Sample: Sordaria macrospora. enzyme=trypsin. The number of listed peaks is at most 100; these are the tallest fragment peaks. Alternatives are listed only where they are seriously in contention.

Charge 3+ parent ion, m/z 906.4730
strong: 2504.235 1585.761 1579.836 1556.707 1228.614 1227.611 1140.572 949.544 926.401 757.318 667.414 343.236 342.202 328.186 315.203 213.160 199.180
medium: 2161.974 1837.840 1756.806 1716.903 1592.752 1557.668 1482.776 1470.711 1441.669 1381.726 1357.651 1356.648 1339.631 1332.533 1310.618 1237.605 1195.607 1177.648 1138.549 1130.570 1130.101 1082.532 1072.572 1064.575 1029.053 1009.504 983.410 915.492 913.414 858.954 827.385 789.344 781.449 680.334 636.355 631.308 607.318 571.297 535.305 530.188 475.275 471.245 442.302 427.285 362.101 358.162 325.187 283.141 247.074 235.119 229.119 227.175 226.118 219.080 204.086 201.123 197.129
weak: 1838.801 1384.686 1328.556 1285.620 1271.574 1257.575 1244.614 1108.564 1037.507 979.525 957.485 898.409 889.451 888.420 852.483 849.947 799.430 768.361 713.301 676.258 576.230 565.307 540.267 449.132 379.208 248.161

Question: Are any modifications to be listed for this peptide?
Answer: No, nothing to report.

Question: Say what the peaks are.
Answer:
y3 +PVK	343.236
y4 +V	442.302
y6 +PQ	667.414
y7 +N	781.449
y8 +A	852.483
y9 +P	949.544
y9^2	475.275
y10 +D	1064.575
y11 +I	1177.648
y13 +GF	1381.726
y14 +T	1482.776
y15 +P	1579.836
y16 +H	1716.903
y16^2	858.954
y17^2 +I	915.492
y18^2 +Q	979.525
y19^2 +V	1029.053
y20^2 +S	1072.572
y21^2 +D	1130.101
y22^2 +M	1195.607
b2 +LV	213.160
b3 +D	328.186
b8	888.420
b10 +IH	1138.549
y16-H2O^2	849.947
y23-NH3^2	1244.614
b23-H2O^2	1227.611
int. PAN	283.141
int. PQV	325.187
int. DMD	362.101
int. QIH	379.208
int. DMDS	449.132
int. PANPQV	607.318
int. PTGFID	631.308

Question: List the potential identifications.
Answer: LVDMDSVQIHPTGFIDPANPQVPVK - 0.99
Apparently also in the isolation window: IIDIESPEDLEEIPAK (2+, m/z 905.97): b2 227.175, y3 315.203, b3 342.202, y10 1140.572, y12 1356.648